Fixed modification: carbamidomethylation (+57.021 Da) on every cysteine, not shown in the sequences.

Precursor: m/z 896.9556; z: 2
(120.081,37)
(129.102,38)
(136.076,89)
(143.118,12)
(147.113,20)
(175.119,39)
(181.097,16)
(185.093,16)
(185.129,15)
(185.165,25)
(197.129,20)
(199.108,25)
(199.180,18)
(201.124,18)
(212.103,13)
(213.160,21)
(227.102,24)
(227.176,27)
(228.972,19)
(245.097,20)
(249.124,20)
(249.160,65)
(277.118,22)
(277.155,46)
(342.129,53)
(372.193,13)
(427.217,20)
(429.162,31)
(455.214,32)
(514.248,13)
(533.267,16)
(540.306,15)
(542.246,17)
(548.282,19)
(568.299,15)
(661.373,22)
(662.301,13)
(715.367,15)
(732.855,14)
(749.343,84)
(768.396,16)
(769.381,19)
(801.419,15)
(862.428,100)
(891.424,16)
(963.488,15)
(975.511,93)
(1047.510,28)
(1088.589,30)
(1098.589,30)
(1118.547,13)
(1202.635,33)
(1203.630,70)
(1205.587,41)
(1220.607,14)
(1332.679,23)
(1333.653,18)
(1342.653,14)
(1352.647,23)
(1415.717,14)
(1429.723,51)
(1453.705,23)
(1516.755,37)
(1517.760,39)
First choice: YLSPEDIIISETQER - confident
PTMs: none
Calculated monoisotopic mass: 1791.8891 Da
Mass error: +4.2 ppm
Share of listed intensity explained: 59%
Bonds covered: 11 of 14
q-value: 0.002
Cleavage: one end was not made by the enzyme
Residues whose order the peaks leave open: Y1-L2, T12-E14
Identified fragments:
862.428: y7+
975.511: y8+
136.076: Imm-Y
749.343: y6+
1203.630: y10+
249.160: a2+
342.129: internal PED
1429.723: y12+
277.155: b2+
175.119: y1+
1517.760: y13+ M+1
1516.755: y13+
455.214: internal PEDI
429.162: internal SPED
1088.589: y9+
227.176: internal II
199.108: internal PE-CO
227.102: internal PE
1332.679: y11+
427.217: internal LSPE
199.180: internal II-CO
201.124: internal LS
185.093: internal SP
533.267: y4+
568.299: internal PEDII
715.367: y12++
662.301: y5+

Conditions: Conditions of this sample: organism: Metallosphaera javensis and Candidatus Micrarchaeota ARM-1; material: whole cells; treatment: co-culture with symbiont ARM-1. Protease for the digest: trypsin. Mass spectrometer: Orbitrap Exploris 480. Fragmentation method: HCD.